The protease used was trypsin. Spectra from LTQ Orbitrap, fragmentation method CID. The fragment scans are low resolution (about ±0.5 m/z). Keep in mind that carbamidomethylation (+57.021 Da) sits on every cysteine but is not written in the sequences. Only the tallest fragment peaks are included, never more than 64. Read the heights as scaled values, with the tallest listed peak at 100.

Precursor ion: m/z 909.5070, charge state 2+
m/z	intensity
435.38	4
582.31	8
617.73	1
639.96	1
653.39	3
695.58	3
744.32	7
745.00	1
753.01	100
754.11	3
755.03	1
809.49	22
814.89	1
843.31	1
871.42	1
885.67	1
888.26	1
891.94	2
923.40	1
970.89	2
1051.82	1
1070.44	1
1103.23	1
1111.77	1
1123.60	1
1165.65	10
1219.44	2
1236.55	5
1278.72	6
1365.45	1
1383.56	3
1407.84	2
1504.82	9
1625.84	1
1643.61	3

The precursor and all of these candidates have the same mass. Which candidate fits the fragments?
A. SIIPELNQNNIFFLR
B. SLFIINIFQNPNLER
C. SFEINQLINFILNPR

Result: A, SIIPELNQNNIFFLR. Matches (b and y ions) = 17 for A, 3 for B and 1 for C.

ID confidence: 90%
Assignments:
y3: 435.38
y4: 582.31
b6: 653.39
y5: 695.58
y12++: 753.01
y6: 809.49
b10: 1123.60
y9: 1165.65
b11: 1236.55
y10: 1278.72
b12: 1383.56
y12: 1504.82